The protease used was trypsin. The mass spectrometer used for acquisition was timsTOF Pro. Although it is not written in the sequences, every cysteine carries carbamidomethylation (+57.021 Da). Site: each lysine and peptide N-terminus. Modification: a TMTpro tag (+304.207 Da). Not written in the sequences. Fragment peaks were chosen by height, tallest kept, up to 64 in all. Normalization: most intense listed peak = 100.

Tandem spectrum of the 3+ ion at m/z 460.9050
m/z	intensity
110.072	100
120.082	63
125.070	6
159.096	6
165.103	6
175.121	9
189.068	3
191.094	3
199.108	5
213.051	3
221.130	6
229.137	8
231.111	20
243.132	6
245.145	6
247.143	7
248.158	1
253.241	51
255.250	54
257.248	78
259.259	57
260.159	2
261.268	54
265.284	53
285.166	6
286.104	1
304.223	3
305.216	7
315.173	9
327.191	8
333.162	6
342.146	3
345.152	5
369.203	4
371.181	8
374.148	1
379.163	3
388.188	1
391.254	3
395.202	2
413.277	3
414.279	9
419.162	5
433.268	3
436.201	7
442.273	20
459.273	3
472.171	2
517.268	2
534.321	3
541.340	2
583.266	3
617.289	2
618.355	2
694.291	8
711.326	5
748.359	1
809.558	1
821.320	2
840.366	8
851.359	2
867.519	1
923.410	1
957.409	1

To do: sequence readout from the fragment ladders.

Since the precursor at m/z 460.9050 has charge 3+, its neutral mass is 1379.693 Da.

y series, C-terminal residue first, counted from water plus a proton (19.018):
y1 175.121: +156.103 = R
y3 436.201: +261.080 = a gap that fits C(+57.02) + T, or M(+15.99) + N (order open)
y4 583.266: +147.065 = F
y5 711.326: +128.060 = Q
y6 840.366: +129.040 = E
MH+ minus the last y ion: 540.33 = a gap that fits H + V, after taking off the terminal +304.21 (order open)

Beginning at a proton (1.007), read the b ions from the N-terminus:
b1 442.273: +441.266 = H with the terminal +304.21
b2 541.340: +99.067 = V

Sequence with mass gaps: HVEQF[261.080]R.

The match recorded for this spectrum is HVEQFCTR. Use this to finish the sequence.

- C(cam)T: calculated 261.078, observed 261.080
The whole peptide comes to 1379.694 Da, against 1379.693 measured.

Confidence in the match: confident, 99%
Matched peaks: 110.072 imm(H), 120.082 imm(F), 175.121 y1, 305.216 tag ion, 414.279 a1, 436.201 y3, 442.273 b1, 541.340 b2, 583.266 y4, 694.291 y5-NH3, 711.326 y5, 840.366 y6